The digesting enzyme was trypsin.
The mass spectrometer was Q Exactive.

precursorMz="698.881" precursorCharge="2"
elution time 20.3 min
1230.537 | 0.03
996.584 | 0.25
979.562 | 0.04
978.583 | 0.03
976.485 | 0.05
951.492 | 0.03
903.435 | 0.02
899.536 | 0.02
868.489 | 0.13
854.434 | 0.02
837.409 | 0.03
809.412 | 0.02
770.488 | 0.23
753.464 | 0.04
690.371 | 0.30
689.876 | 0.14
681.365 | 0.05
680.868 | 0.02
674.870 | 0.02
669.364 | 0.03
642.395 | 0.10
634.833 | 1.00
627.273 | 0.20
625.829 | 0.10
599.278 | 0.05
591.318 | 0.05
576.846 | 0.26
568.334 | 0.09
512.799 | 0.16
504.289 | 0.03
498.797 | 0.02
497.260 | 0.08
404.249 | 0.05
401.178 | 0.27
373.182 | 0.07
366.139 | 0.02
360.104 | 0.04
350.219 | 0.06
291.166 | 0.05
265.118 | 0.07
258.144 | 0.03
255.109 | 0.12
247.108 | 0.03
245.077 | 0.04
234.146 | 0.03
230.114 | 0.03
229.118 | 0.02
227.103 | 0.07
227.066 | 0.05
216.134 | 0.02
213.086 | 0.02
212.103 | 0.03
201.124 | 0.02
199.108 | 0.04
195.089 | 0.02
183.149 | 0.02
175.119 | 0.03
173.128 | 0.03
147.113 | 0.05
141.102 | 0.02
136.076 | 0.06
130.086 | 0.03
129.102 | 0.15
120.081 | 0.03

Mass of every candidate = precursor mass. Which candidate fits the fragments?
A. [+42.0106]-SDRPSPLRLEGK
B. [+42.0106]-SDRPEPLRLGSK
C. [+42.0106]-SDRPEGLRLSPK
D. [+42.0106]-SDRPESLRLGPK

Answer: B

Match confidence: secure, 99%
Assignments: y1 = 147.113 | y2 = 234.146 | y3 = 291.166 | y4 = 404.249 | y7 = 770.488 | y8 = 899.536 | y9 = 996.584 | y9²⁺ = 498.797 | y10²⁺ = 576.846 | b2 = 245.077 | b3 = 401.178 | b5 = 627.273 | b7 = 837.409 | b8²⁺ = 497.260 | b11²⁺ = 625.829 | y1-H2O = 129.102 | y1-NH3 = 130.086 | y2-H2O = 216.134 | y7-NH3 = 753.464 | y9-NH3 = 979.562 | y10-NH3²⁺ = 568.334 | b2-H2O = 227.066 | b8-NH3 = 976.485 | a3 = 373.182 | a5 = 599.278 | a7 = 809.412 | p-H2O²⁺ = 689.876 | p-NH3²⁺ = 690.371 | internal PE-CO = 199.108 | internal PE = 227.103 | internal LGS = 258.144